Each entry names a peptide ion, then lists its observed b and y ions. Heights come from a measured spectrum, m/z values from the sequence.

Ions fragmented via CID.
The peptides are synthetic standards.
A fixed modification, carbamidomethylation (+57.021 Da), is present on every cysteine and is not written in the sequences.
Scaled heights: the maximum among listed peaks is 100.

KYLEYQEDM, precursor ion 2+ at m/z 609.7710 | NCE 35
265.09	37	y2
267.65	1	b4²⁺
292.17	8	b2
349.18	1	b5²⁺
394.13	21	y3
405.25	38	b3
413.21	2	b6²⁺
477.73	5	b7²⁺
522.19	56	y4
534.29	98	b4
535.25	78	b8²⁺
685.25	85	y5
697.36	88	b5
814.29	40	y6
825.41	80	b6
927.38	11	y7
954.46	97	b7
1069.48	100	b8
1090.44	2	y8

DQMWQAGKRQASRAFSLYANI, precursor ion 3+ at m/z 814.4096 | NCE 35
244.09	3	b2
246.14	2	y2
317.18	2	y3
375.13	3	b3
473.22	1	b8²⁺
480.25	2	y4
551.27	2	b9²⁺
561.21	2	b4
571.30	1	y10²⁺
593.33	1	y5
606.82	1	y11²⁺
615.30	1	b10²⁺
650.81	1	b11²⁺
670.85	1	y12²⁺
680.36	2	y6
689.27	1	b5
694.33	2	b12²⁺
748.90	5	y13²⁺
760.31	3	b6
807.90	1	b14²⁺
817.33	1	b7
827.43	1	y7
841.46	5	y15²⁺
876.98	6	y16²⁺
881.43	9	b15²⁺
898.47	1	y8
924.95	3	b16²⁺
941.01	12	y17²⁺
945.42	1	b8
981.49	30	b17²⁺
1034.05	24	y18²⁺
1054.57	3	y9
1063.02	51	b18²⁺
1098.54	100	b19²⁺
1099.57	66	y19²⁺
1101.53	6	b9
1141.60	2	y10
1163.60	1	y20²⁺
1212.64	1	y11
1229.58	1	b10
1300.62	1	b11
1340.70	1	y12
1387.65	1	b12
1496.80	1	y13
1543.75	1	b13
1624.89	1	y14

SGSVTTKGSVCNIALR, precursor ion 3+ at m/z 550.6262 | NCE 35
175.12	1	y1
232.09	3	b3
236.67	1	y4²⁺
288.20	2	y2
293.69	1	y5²⁺
331.16	5	b4
331.18	5	b7²⁺
359.24	15	y3
373.70	5	y6²⁺
403.21	1	b9²⁺
423.24	2	y7²⁺
432.21	2	b5
452.74	2	b10²⁺
466.75	1	y8²⁺
472.32	4	y4
495.26	3	y9²⁺
532.76	8	b11²⁺
533.26	8	b6
559.31	3	y10²⁺
586.37	9	y5
589.78	2	b12²⁺
609.83	20	y11²⁺
646.32	10	b13²⁺
660.36	100	y12²⁺
681.84	2	b14²⁺
709.89	29	y13²⁺
718.37	1	b8
738.38	1	b15²⁺
746.40	9	y6
781.92	2	y15²⁺
805.41	2	b9
845.47	1	y7
904.47	2	b10
932.50	1	y8
989.52	1	y9
1064.50	1	b11
1117.61	1	y10
1178.55	1	b12
1218.66	1	y11

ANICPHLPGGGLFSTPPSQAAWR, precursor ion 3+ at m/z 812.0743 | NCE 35
252.14	1	y4²⁺
299.17	1	b3
316.17	1	y5²⁺
361.20	2	y2
408.21	2	y7²⁺
432.24	2	y3
452.23	2	b8²⁺
456.74	49	y8²⁺
459.20	2	b4
503.27	3	y4
507.26	4	y9²⁺
509.25	1	b10²⁺
537.76	2	b11²⁺
550.78	3	y10²⁺
556.25	1	b5
594.30	5	b12²⁺
624.31	11	y11²⁺
631.33	3	y5
667.84	30	b13²⁺
680.85	3	y12²⁺
693.31	2	b6
709.36	4	y13²⁺
711.35	20	b14²⁺
718.36	8	y6
737.88	3	y14²⁺
761.88	74	b15²⁺
766.39	6	y15²⁺
806.40	1	b7
815.42	4	y7
871.45	3	y17²⁺
902.45	4	b18²⁺
903.45	1	b8
912.47	100	y8
939.98	2	y18²⁺
960.47	2	b9
966.48	2	b19²⁺
988.51	5	y19²⁺
1013.52	11	y9
1017.49	1	b10
1037.51	7	b21²⁺
1068.53	5	y20²⁺
1074.51	3	b11
1100.55	12	y10
1125.07	1	y21²⁺
1130.55	3	b22²⁺
1187.60	9	b12
1247.62	6	y11
1334.67	4	b13
1360.70	1	y12
1421.70	2	b14
1474.74	1	y14
1522.75	13	b15
1619.80	1	b16

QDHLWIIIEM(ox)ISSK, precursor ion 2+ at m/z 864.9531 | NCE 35
321.18	8	y3
381.15	6	b3
412.22	1	y7²⁺
434.26	5	y4
494.24	19	b4
510.29	1	b8²⁺
525.30	3	y9²⁺
581.30	14	y5
618.34	4	y10²⁺
648.33	2	b10²⁺
680.32	25	b5
704.87	32	b11²⁺
710.34	31	y6
743.41	89	y12²⁺
748.38	10	b12²⁺
793.40	29	b6
800.92	31	y13²⁺
823.42	100	y7
906.48	20	b7
936.51	55	y8
1019.57	15	b8
1049.59	60	y9
1148.61	7	b9
1235.67	76	y10
1295.65	3	b10
1348.75	17	y11
1408.73	3	b11
1485.81	10	y12
1495.76	4	b12
1582.79	1	b13
1600.84	10	y13

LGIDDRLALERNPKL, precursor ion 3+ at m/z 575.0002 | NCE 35
171.11	1	b2
236.15	1	y4²⁺
260.20	1	y2
284.20	2	b3
314.20	5	y5²⁺
357.25	3	y3
378.72	5	y6²⁺
392.22	1	b7²⁺
399.22	5	b4
427.74	3	b8²⁺
435.26	4	y7²⁺
470.78	5	y8²⁺
471.29	2	y4
484.28	2	b9²⁺
514.25	4	b5
527.32	1	y9²⁺
548.80	3	b10²⁺
605.37	19	y10²⁺
626.85	5	b11²⁺
627.39	7	y5
662.89	23	y11²⁺
670.35	3	b6
683.88	37	b12²⁺
720.40	24	y12²⁺
732.40	7	b13²⁺
756.44	5	y6
776.94	36	y13²⁺
783.44	2	b7
796.45	73	b14²⁺
805.45	100	y14²⁺
854.47	10	b8
869.52	4	y7
940.56	1	y8
967.56	1	b9
1053.64	1	y9
1096.60	2	b10

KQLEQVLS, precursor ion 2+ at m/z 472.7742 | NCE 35
219.13	6	y2
250.15	1	b4²⁺
257.16	1	b2
314.18	1	b5²⁺
318.20	2	y3
363.71	14	b6²⁺
370.24	3	b3
420.25	100	b7²⁺
446.26	3	y4
499.29	5	b4
575.30	2	y5
627.35	5	b5
688.39	1	y6
726.41	36	b6
816.45	1	y7
839.50	14	b7

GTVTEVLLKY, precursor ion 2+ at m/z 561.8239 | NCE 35
159.08	1	b2
182.08	33	y1
258.14	1	b3
310.18	14	y2
318.21	1	y5²⁺
359.19	4	b4
423.26	8	y3
433.26	1	y7²⁺
471.29	77	b9²⁺
482.79	2	y8²⁺
488.24	10	b5
533.31	3	y9²⁺
536.34	4	y4
587.30	45	b6
635.41	3	y5
700.39	15	b7
764.46	3	y6
813.47	57	b8
865.50	5	y7
941.57	100	b9
964.57	2	y8
1065.62	1	y9

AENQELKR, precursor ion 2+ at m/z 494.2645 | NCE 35
175.12	6	y1
201.09	15	b2
273.17	2	y4²⁺
303.21	17	y2
315.13	1	b3
394.22	100	y6²⁺
407.21	5	b7²⁺
416.30	9	y3
443.19	2	b4
545.34	5	y4
572.23	2	b5
673.40	4	y5
685.32	21	b6
787.44	31	y6
813.41	4	b7
916.48	1	y7

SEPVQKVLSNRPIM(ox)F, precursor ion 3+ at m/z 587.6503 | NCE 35
166.09	1	y1
217.08	6	b2
313.12	2	y2
314.13	1	b3
335.18	1	b6²⁺
340.18	1	y5²⁺
384.72	2	b7²⁺
397.20	1	y6²⁺
413.20	1	b4
426.21	1	y3
440.72	1	y7²⁺
441.26	4	b8²⁺
484.77	2	b9²⁺
497.26	2	y8²⁺
523.26	5	y4
541.26	1	b5
546.80	1	y9²⁺
610.84	1	y10²⁺
619.85	10	b11²⁺
668.37	1	b12²⁺
669.36	1	b6
674.87	4	y11²⁺
679.36	1	y5
724.91	8	b13²⁺
768.43	1	b7
772.93	100	y13²⁺
793.40	2	y6
798.43	28	b14²⁺
837.46	1	y14²⁺
880.43	5	y7
881.51	3	b8
968.54	1	b9
993.52	1	y8
1092.59	1	y9
1220.68	1	y10

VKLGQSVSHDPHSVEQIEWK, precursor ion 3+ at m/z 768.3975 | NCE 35
228.17	1	b2
231.62	1	y3²⁺
288.16	1	y4²⁺
307.19	1	b6²⁺
333.19	7	y2
341.25	2	b3
352.19	1	y5²⁺
398.28	1	b4
400.24	1	b8²⁺
462.23	2	y3
466.25	1	y7²⁺
526.28	5	b10²⁺
526.33	5	b5
575.32	2	y4
578.29	9	y9²⁺
613.37	1	b6
626.82	100	y10²⁺
643.34	4	b12²⁺
684.33	4	y11²⁺
703.38	5	y5
712.44	6	b7
736.39	16	b14²⁺
752.86	3	y12²⁺
796.38	5	y13²⁺
799.47	1	b8
832.42	4	y6
845.91	3	y14²⁺
864.94	2	b16²⁺
889.43	6	y15²⁺
921.48	5	b17²⁺
931.49	4	y7
936.53	2	b9
953.46	3	y16²⁺
981.97	5	y17²⁺
1018.52	17	y8
1051.55	86	b10
1079.04	4	b19²⁺
1148.61	2	b11
1155.58	2	y9
1252.63	4	y10
1285.66	1	b12
1367.66	1	y11
1372.70	1	b13

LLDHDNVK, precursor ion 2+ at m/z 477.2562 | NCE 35
147.11	6	y1
227.18	16	b2
238.13	1	y4²⁺
240.13	1	b4²⁺
246.18	3	y2
306.66	10	y5²⁺
342.20	11	b3
354.67	1	b6²⁺
360.22	16	y3
364.17	54	y6²⁺
404.20	2	b7²⁺
420.71	51	y7²⁺
594.29	14	b5
612.31	30	y5
708.33	5	b6
727.34	100	y6
807.40	25	b7
840.42	8	y7

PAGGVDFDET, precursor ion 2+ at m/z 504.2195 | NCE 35
169.10	3	b2
226.12	6	b3
249.11	9	y2
283.14	3	b4
364.14	43	y3
382.21	45	b5
497.24	30	b6
511.20	6	y4
626.23	36	y5
644.30	85	b7
725.30	3	y6
759.33	24	b8
782.32	3	y7
839.34	1	y8
888.37	100	b9
910.38	2	y9